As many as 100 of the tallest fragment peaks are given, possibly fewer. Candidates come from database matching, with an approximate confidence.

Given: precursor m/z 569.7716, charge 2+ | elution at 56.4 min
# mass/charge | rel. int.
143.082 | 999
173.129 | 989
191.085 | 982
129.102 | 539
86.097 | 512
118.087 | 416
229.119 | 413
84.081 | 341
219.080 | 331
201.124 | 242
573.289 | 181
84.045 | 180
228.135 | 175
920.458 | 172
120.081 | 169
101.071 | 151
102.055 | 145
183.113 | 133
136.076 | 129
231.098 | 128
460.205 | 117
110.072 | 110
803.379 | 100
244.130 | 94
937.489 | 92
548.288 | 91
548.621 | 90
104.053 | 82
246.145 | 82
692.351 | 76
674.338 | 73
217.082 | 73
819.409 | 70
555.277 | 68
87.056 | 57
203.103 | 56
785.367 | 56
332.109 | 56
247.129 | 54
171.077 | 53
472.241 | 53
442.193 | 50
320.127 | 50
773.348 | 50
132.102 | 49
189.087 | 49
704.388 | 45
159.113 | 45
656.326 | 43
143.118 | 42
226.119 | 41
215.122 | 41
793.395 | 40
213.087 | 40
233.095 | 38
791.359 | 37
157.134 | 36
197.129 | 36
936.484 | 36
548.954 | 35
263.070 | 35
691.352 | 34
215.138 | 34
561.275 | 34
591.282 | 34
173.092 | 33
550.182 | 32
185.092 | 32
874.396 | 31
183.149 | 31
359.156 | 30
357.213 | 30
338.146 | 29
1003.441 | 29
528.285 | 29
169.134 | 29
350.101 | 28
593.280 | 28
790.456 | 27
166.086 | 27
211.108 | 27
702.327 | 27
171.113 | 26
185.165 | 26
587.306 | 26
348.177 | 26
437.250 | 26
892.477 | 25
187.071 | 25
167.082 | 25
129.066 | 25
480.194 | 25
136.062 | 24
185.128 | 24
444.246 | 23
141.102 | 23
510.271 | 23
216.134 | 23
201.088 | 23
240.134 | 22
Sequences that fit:
#1 SMTDDKITEV, probability 99%
Modified residues: none
Molecular formula: C46H79N11O20S
Precursor mass error: +5.5 ppm
Share of listed intensity explained: 40%
Backbone bonds with an ion: 7 of 9
Source protein: Proliferation marker protein Ki-67 (MKI67, P46013)
Protein's organism: Homo sapiens
Order not shown by the fragments: S1-M2, K6-I7
Fragment ions:
ion	m/z
y1	118.087
y2	247.129
y3	348.177
y6	704.388
y7	819.409
y8	920.458
b2	219.080
b3	320.127
b5	550.182
b7	791.359
y2-H2O	229.119
b7-H2O	773.348
b8-H2O	874.396
b9-H2O	1003.441
a2	191.085
internal TDD	332.109
internal DKI	357.213
internal DDK	359.156
internal TDDK	460.205
internal DDKI	472.241
imm. E-H2O	84.045
imm. K-NH3	84.081
imm. L/I	86.097
imm. E	102.055
imm. M	104.053

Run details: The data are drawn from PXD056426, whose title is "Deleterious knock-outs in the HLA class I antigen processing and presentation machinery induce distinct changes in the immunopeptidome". Organism of origin: Homo sapiens. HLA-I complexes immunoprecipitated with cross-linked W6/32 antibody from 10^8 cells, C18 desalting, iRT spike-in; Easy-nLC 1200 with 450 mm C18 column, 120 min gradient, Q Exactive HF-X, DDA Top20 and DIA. Experimental condition: strain: HAP1; material: cultured cells; extract: HLA class I immunopeptides (W6/32 immunoprecipitation). No protease was added before measurement. Fragmentation used: HCD.